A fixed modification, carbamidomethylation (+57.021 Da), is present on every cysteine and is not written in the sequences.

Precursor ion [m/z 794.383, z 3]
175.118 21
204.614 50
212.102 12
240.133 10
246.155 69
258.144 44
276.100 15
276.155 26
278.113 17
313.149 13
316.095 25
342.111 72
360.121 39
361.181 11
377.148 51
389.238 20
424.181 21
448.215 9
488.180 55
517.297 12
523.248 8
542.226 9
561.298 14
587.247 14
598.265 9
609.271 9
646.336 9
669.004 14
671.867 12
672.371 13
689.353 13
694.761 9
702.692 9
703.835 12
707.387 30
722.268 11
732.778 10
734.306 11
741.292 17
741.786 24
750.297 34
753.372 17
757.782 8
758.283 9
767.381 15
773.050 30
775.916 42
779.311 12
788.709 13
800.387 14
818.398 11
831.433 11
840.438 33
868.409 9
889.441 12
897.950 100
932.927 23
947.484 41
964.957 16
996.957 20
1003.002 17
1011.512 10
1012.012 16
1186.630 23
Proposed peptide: unidentified

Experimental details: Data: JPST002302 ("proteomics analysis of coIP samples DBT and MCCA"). Sample organism: Mus musculus. Sample conditions: treatment: anti-DBT antibody pull-down. The protease here was trypsin. Fragment spectra were generated by HCD and measured on Q Exactive.